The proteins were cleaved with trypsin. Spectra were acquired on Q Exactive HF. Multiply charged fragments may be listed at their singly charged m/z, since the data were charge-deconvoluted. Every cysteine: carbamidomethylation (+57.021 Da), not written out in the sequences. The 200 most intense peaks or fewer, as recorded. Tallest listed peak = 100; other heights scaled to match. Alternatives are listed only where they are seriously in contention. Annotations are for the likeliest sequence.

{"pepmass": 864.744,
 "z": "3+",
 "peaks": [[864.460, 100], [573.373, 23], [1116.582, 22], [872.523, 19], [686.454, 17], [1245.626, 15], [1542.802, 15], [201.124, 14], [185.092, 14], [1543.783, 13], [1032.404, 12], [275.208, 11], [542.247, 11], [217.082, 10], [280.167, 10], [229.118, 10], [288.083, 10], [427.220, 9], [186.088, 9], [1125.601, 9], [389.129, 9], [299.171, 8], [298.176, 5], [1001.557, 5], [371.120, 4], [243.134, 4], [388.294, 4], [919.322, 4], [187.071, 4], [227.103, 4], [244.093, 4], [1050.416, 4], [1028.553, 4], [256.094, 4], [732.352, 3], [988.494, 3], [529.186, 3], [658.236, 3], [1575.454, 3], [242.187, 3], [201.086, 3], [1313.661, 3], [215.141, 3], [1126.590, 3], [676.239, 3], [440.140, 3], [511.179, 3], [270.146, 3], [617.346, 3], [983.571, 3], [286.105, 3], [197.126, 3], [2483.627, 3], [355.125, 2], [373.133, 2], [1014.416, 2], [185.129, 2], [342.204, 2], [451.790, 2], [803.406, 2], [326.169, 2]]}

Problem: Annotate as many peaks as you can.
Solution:
y2 +KK	275.21
y3 +L	388.29
y5 +GQ	573.37
y6 +I	686.45
y8 +GE	872.52
y9 +E	1001.56
y10 +D	1116.58
y11 +E	1245.63
y14 +PSL	1542.80
b2 +TN[+0.9840]	217.08
b4 +GD	389.13
b7 +SAE	676.24
b11	1050.42
b3-H2O	256.09
b4-H2O	371.12
b6-H2O	529.19
b7-H2O	658.24
b10-H2O	919.32
b11-H2O	1032.40
int PS	185.09
int GQ	186.09
int EG	187.07
int AE	201.09
int SL	201.12
int LE-CO	215.14
int LK	242.19
int LE	243.13
int SLP-H2O	280.17
int N[+0.9840]GD	288.08
int SLP	298.18
int IGQ	299.17
int PSLE	427.22
int PSLED	542.25

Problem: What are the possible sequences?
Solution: TN[+0.9840]GDSAESSSLPSLEDEGEIGQLKK - 0.98

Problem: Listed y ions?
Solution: y2, y3, y5, y6, y8, y9, y10, y11 and y14.

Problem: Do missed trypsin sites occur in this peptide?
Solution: 1 left uncut: after K24.

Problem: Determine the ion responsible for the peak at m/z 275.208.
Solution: At m/z 275.208: y2, corresponding to the last 2 residues (KK), charge 1+.

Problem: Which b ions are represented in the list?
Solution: b2, b4, b7 and b11.